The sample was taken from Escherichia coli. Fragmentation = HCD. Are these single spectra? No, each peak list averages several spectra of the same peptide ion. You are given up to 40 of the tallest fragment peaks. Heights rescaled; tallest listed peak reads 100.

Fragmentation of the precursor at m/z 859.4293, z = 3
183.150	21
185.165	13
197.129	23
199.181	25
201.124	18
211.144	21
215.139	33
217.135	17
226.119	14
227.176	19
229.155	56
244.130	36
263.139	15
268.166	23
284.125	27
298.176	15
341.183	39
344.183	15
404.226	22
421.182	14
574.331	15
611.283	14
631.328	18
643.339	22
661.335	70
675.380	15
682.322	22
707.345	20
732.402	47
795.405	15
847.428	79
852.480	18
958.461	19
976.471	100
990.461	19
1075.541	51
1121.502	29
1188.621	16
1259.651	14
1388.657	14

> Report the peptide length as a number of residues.
24 residues long.

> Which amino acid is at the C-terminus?
Arginine, written R.

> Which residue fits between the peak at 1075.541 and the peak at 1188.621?
Gap 113.080: leucine or isoleucine (L/I), residue mass 113.084.

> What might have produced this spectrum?
LIEYGMPGEMPVAIVEN(deam)GTAVTQR
Match probability: 99%

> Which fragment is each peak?
197.129 (internal PV), 199.181 (a(2)), 201.124 (internal VT), 227.176 (b(2)), 268.166 (internal PVA), 284.125 (internal PGE), 404.226 (y(3)), 574.331 (y(5)), 611.283 (internal PGEMPV), 675.380 (y(6)), 707.345 (b(6)), 732.402 (y(7)), 847.428 (y(8)), 958.461 (y(9)-H2O), 976.471 (y(9)), 990.461 (b(9)), 1075.541 (y(10)), 1121.502 (b(10)), 1188.621 (y(11)), 1259.651 (y(12)), 1388.657 (b(13))

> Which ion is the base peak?
The ion at m/z 976.471 is y(9), corresponding to the last 9 residues (ENGTAVTQR), charge 1+.